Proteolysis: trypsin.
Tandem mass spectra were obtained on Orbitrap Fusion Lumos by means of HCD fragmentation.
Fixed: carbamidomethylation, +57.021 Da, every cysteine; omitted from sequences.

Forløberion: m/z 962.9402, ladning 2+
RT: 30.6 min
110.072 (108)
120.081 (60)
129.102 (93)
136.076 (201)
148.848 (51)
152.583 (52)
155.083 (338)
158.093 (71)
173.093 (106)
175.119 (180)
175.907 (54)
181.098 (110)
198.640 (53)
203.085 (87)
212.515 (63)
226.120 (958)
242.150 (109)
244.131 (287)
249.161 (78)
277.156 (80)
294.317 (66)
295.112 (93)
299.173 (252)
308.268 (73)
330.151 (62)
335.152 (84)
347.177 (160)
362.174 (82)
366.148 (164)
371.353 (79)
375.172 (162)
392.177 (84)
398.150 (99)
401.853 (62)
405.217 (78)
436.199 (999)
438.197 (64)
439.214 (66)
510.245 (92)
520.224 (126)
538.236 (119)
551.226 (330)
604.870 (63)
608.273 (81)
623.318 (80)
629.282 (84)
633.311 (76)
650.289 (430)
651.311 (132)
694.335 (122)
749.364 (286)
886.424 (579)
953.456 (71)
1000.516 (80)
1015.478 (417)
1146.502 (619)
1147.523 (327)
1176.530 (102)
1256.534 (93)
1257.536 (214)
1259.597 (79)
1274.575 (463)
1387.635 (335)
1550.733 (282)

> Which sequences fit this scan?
{"ATAMYLQMEHVVDTCR": "high, 99%"}

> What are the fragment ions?
110.072 [Imm-H] | 136.076 [Imm-Y] | 155.083 [b2-18] | 158.093 [y1-17] | 173.093 [b2] | 175.119 [y1] | 203.085 [int. AM] | 226.120 [b3-18] | 242.150 [int. LQ] | 244.131 [b3] | 249.161 [int. YL-28] | 277.156 [int. YL] | 295.112 [int. MY] | 335.152 [y2] | 347.177 [a4] | 366.148 [int. AMY] | 375.172 [b4] | 398.150 [int. MEH] | 405.217 [int. YLQ] | 436.199 [y3] | 510.245 [a5] | 520.224 [b5-18] | 538.236 [b5] | 551.226 [y4] | 629.282 [b11-18^2] | 633.311 [b6-18] | 650.289 [y5] | 651.311 [b6] | 694.335 [y11^2] | 749.364 [y6] | 886.424 [y7] | 1015.478 [y8] | 1146.502 [y9] | 1176.530 [b10] | 1256.534 [y10-18] | 1257.536 [y10-17] | 1274.575 [y10] | 1387.635 [y11] | 1550.733 [y12]